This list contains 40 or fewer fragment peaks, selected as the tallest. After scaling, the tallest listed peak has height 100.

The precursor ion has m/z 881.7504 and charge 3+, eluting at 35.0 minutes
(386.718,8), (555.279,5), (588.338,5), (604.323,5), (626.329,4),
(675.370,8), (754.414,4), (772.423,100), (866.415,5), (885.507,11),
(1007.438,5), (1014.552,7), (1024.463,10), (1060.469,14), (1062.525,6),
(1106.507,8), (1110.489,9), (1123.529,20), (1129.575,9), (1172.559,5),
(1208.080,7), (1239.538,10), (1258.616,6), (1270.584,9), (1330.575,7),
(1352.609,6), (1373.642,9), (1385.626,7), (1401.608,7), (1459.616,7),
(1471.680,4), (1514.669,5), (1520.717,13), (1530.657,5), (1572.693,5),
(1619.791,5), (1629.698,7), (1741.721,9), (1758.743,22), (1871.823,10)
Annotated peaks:
- y6, 588.34
- y7 +S, 675.37
- y8 +P, 772.42
- y8^2+, 386.72
- y9 +I, 885.51
- y10 +E, 1014.55
- y11 +D, 1129.58
- y12 +E, 1258.62
- y13 +D, 1373.64
- y14 +F, 1520.72
- y15 +V, 1619.79
- y19^2+, 1062.53
- y21^2+ +GY, 1172.56
- y22^2+ +A, 1208.08
- b9, 1024.46
- b10 +V, 1123.53
- b12 +FD, 1385.63
- b13 +E, 1514.67
- b14 +D, 1629.70
- b15 +E, 1758.74
- b16 +I, 1871.82
- b20^2+, 1106.51
- y8-H2O, 754.41
- b9-NH3, 1007.44
- b15-NH3, 1741.72
- int. PSGVDV, 555.28
- int. PH[Carbamidomethyl]NVV, 604.32
What it could be:
1. NNAGYPH[Carbamidomethyl]NVVFDEDEIPSGVDVAK, likely, 70%
2. anything else, long shot, 30%

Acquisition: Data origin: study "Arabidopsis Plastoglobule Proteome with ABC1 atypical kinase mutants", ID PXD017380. The sample was prepared from Arabidopsis thaliana. Sample details: strain: Col-0; time: 2.5 weeks growth; medium: soil, 16 hour photoperiod. The protease here was trypsin. What were the spectra measured on? Q Exactive.